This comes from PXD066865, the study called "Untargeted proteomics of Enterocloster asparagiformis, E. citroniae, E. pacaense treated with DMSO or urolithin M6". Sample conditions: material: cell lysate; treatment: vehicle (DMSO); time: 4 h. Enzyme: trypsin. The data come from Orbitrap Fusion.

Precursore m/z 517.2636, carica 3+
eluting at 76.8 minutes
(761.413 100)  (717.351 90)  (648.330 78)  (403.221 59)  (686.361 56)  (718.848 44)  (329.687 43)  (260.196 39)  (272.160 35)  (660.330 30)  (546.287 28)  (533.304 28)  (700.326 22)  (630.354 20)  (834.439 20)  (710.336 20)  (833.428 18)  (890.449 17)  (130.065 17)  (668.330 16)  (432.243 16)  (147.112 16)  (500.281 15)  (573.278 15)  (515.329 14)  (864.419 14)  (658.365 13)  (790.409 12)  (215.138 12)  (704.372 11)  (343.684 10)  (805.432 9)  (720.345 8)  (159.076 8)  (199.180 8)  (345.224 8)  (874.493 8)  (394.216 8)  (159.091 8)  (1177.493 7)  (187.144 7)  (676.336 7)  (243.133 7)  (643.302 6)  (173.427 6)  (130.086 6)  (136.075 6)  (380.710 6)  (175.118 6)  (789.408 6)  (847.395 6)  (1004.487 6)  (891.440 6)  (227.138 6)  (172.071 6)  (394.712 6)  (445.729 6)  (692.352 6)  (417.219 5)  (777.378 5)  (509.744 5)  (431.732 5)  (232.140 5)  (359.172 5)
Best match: LTREWFGNNGDLK (confidence 0.99)
Modified residues: none
Formula: C69H104N20O21
Calculated monoisotopic mass: 1548.7685 Da
Error: +0.3 ppm
Share of listed intensity explained: 49%
Backbone bonds with an ion: 10 of 12
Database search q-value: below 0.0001
Protein: Amino acid carrier protein (agcS, C0D7L7)
Position in protein: 442-454
Observed mass: 1548.769 Da
Assigned peaks:
130.086 → y1-17
147.112 → y1
159.091 → immonium W
172.071 → int GN
187.144 → a2
215.138 → b2
260.196 → y2
343.684 → b5^2
417.219 → b6^2
432.243 → y4
445.729 → b7^2
500.281 → b4
546.287 → y5
573.278 → int TREW
643.302 → y6-17
658.365 → a5
660.330 → y6
668.330 → y11^2
686.361 → b5
700.326 → y7-17
710.336 → y12-17^2
717.351 → y7
718.848 → y12^2
805.432 → a6
833.428 → b6
847.395 → y8-17
864.419 → y8
890.449 → b7
1004.487 → b8
Further peaks fit a co-eluting peptide: TGIIDSTIGR, 2+, precursor 516.79. Ions: b2 159.076, y1 175.118, y2 232.140, b3 272.160, y3 345.224, y5 533.304, y6 648.330, y7 761.413, y8 874.493